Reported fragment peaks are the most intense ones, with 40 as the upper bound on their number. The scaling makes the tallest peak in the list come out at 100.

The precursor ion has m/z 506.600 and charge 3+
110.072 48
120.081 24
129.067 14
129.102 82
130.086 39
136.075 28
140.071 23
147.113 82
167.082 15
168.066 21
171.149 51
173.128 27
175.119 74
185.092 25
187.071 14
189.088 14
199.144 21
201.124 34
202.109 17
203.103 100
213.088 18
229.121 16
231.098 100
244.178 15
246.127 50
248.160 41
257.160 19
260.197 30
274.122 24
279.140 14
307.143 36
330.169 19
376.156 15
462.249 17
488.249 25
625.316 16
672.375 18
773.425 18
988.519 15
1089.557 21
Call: TEVVTSQTSTHVTK
Posterior probability: 99%
Other possibilities: none
Mods: none
Molecular formula: C63H108N18O25
Monoisotopic mass: 1516.7733 Da
Share of listed intensity explained: 60%
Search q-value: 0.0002
Protein match: Transmembrane cell adhesion receptor mua-3 (mua-3, P34576)
Protein positions: 3753-3766
Species: Caenorhabditis elegans
Matched peaks:
110.072 48 imm(H)
120.081 24 none
129.067 14 none
129.102 82 y1-H2O
130.086 39 y1-NH3
136.075 28 none
140.071 23 none
147.113 82 y1
167.082 15 none
168.066 21 none
171.149 51 internal VV-CO
173.128 27 internal VT-CO
175.119 74 none
185.092 25 none
187.071 14 none
189.088 14 internal TS
199.144 21 internal VV
201.124 34 internal VT
202.109 17 none
203.103 100 a2
213.088 18 b2-H2O
229.121 16 internal EV
231.098 100 b2
244.178 15 none
246.127 50 none
248.160 41 y2
257.160 19 none
260.197 30 none
274.122 24 none
279.140 14 none
307.143 36 none
330.169 19 b3
376.156 15 none
462.249 17 none
488.249 25 none
625.316 16 none
672.375 18 y6
773.425 18 y7
988.519 15 y9
1089.557 21 y10

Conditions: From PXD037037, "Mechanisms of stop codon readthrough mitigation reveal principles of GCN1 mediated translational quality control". Species in the dataset: Caenorhabditis elegans and Homo sapiens. The sample was digested using trypsin. Acquired on Q Exactive HF with HCD.